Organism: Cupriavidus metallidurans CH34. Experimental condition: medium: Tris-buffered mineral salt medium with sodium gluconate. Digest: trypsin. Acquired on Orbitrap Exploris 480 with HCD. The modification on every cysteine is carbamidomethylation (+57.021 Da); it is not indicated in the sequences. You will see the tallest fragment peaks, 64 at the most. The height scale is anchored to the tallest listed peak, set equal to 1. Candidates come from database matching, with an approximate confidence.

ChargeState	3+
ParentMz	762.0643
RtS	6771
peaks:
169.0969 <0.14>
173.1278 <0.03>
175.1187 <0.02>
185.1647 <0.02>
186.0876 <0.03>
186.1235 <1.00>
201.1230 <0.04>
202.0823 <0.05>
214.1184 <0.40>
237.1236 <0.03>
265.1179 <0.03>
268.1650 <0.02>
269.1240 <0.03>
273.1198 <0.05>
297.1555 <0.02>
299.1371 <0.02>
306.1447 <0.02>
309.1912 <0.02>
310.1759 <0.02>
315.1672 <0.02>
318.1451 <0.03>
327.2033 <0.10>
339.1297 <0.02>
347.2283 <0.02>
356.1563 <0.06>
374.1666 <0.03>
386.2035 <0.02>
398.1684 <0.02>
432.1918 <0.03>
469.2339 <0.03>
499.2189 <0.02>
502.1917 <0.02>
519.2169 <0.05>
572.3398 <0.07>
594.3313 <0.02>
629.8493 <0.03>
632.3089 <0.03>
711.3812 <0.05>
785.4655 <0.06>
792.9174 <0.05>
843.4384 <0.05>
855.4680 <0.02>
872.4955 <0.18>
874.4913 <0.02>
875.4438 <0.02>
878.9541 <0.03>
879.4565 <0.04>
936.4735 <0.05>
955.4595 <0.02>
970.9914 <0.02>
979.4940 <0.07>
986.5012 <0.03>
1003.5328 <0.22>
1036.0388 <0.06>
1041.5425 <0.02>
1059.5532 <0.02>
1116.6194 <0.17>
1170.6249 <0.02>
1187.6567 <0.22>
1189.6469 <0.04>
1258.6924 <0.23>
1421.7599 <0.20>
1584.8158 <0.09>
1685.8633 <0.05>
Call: NVLSNATYYAALMSGRPQSLK - near certain, 99%
Theoretical neutral mass: 2283.1682 Da | Precursor error: +1.3 ppm | Explained intensity: 84% | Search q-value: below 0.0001 | Protein match: Soluble lytic murein transglycosylase (Rmet_0176, Q1LS14) | Position in protein: 618-638 | Neutral mass: 2283.171 Da
Interpreted peaks:
m/z 347.2283: y3
m/z 572.3398: y5
m/z 785.4655: y7
m/z 872.4955: y8
m/z 1003.5328: y9
m/z 1116.6194: y10
m/z 1187.6567: y11
m/z 594.3313: y11++
m/z 1258.6924: y12
m/z 629.8493: y12++
m/z 1421.7599: y13
m/z 711.3812: y13++
m/z 1584.8158: y14
m/z 792.9174: y14++
m/z 1685.8633: y15
m/z 843.4384: y15++
m/z 878.9541: y16++
m/z 979.4940: y18++
m/z 1036.0388: y19++
m/z 214.1184: b2
m/z 327.2033: b3
m/z 855.4680: y8-NH3
m/z 986.5012: y9-NH3
m/z 1170.6249: y11-NH3
m/z 309.1912: b3-H2O
m/z 310.1759: b3-NH3
m/z 186.1235: a2
m/z 173.1278: int LS-CO
m/z 186.0876: int NA
m/z 201.1230: int LS
m/z 202.0823: int SN
m/z 237.1236: int TY-CO
m/z 265.1179: int TY
m/z 273.1198: int SNA
m/z 297.1555: int LSN-H2O
m/z 306.1447: int YAA
m/z 315.1672: int LSN
m/z 374.1666: int SNAT
m/z 386.2035: int LSNA
m/z 398.1684: int YYA
m/z 499.2189: int ATYY
m/z 879.4565: y16++ 13C